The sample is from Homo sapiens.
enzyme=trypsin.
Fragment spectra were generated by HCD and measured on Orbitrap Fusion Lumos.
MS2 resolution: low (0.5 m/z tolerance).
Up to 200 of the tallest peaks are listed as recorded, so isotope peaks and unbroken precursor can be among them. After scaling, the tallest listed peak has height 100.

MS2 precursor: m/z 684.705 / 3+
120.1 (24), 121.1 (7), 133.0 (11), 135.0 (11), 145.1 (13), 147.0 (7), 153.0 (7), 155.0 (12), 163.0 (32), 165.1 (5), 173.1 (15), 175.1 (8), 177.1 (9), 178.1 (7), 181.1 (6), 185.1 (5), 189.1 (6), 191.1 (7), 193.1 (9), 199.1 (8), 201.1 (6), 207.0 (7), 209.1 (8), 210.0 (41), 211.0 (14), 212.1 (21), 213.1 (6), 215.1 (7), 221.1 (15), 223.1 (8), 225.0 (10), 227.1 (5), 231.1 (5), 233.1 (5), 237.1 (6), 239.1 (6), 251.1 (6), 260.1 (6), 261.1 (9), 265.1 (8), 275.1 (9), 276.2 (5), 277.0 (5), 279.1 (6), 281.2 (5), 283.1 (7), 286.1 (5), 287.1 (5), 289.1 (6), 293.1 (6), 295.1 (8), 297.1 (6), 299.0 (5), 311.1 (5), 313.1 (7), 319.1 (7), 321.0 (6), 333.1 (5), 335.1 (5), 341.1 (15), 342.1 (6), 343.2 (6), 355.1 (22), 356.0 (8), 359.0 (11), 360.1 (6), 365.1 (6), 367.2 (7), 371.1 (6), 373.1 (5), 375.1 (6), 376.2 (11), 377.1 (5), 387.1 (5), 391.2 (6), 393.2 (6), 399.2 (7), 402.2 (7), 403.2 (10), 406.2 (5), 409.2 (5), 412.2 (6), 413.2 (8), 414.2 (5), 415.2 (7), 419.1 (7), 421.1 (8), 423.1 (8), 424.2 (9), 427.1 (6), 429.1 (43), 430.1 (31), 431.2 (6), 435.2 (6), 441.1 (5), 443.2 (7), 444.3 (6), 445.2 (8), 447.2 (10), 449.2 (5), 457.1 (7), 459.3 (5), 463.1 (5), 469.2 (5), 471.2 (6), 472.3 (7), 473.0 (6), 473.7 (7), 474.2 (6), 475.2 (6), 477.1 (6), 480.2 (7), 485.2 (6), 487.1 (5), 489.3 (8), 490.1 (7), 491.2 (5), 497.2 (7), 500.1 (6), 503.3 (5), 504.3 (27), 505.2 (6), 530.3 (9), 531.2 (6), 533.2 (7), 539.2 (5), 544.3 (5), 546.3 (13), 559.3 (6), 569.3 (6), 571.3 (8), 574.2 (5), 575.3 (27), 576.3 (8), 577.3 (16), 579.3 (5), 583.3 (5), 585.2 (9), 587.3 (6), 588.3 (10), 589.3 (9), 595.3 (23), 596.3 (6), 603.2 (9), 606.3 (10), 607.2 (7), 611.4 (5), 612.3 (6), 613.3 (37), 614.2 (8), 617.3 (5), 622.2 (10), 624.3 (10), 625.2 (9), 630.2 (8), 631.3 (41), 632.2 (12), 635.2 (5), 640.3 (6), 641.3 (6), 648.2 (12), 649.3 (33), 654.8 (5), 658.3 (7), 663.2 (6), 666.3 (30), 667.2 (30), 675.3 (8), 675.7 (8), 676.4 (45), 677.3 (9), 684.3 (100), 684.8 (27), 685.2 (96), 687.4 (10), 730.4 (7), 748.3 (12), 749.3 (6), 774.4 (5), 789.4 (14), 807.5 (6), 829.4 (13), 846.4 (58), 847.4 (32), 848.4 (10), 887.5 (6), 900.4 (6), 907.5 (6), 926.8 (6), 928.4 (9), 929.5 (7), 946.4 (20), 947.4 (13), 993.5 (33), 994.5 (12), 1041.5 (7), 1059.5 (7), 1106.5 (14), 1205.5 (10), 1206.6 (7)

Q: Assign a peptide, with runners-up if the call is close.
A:
1) TASPDYLVVLFGITAGATGAK 99%

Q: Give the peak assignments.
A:
846.4 → y10
676.4 → y8
993.5 → y11
504.3 → y6
575.3 → y7
120.1 → immonium F
946.4 → b9
173.1 → b2
789.4 → y9
1106.5 → y12
947.4 → b9 13C
145.1 → a2
994.5 → y11 13C
748.3 → b7
155.0 → b2-H2O
376.2 → y4
447.2 → y5
530.3 → b10^2+
928.4 → b9-H2O
677.3 → y8 13C
275.1 → y3
424.2 → y10^2+ or b8^2+
576.3 → y7 13C
929.5 → b9-H2O 13C
1059.5 → b10
497.2 → y11^2+
147.0 → y1
472.3 → b5
749.3 → b7 13C
505.2 → y6 13C
260.1 → b3
635.2 → b6

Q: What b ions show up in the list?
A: b2, b3, b5, b6, b7, b9 and b10.